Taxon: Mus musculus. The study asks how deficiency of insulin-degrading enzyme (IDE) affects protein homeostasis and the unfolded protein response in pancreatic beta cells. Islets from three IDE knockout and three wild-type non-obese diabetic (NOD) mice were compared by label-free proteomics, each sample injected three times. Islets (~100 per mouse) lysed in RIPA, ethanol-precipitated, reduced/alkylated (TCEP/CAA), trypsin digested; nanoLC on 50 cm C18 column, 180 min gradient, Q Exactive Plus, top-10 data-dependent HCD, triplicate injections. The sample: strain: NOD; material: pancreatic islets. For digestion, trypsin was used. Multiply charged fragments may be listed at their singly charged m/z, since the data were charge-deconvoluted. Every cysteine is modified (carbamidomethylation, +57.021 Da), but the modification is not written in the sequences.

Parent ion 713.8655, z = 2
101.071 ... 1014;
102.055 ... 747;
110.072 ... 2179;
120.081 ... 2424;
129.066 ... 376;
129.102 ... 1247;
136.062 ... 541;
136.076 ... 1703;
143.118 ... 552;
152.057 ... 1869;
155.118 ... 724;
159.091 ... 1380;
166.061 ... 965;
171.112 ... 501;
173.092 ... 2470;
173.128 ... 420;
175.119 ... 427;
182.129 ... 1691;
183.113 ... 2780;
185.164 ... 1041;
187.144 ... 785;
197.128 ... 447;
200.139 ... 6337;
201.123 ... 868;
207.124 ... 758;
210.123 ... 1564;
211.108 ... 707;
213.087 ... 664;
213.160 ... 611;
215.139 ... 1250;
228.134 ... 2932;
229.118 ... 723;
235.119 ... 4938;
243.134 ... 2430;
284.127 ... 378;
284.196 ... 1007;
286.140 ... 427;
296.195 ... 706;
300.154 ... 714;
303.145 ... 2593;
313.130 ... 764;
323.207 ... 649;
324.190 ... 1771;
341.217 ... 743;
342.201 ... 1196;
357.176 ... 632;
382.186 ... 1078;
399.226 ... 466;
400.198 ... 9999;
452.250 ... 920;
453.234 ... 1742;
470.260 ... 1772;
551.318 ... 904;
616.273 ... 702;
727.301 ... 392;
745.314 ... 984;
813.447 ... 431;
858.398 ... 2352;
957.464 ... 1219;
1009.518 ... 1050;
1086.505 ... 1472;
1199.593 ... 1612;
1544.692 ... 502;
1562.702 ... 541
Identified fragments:
ion	m/z
y2	303.145
y3	400.198
y5	616.273
y6	745.314
y7	858.398
y8	957.464
y9	1086.505
y10	1199.593
b2	228.134
b3	341.217
b4	470.260
y3-H2O	382.186
y6-H2O	727.301
b2-H2O	210.123
b2-NH3	211.108
b3-H2O	323.207
b3-NH3	324.190
b4-H2O	452.250
b4-NH3	453.234
b5-H2O	551.318
b9-H2O	1009.518
a1	101.071
a2	200.139
internal-VI-CO	185.164
internal-EV-CO	201.123
internal-PH-CO	207.124
internal-DP	213.087
internal-VI	213.160
internal-IE-CO	215.139
internal-EV	229.118
internal-PH	235.119
internal-IE	243.134
internal-VIE	342.201
Imm-E	102.055
Imm-H	110.072
Imm-F	120.081
Possible sequences:
* QVIEVLETDPHF [very high]
Mods: none
Molecular formula: C65H99N15O21
Precursor error: +1.7 ppm
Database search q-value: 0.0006
Protein: Nucleobindin-2 (Nucb2, P81117)
Position in protein: 60-71
Organism: Mus musculus
Specificity: one end was not made by the enzyme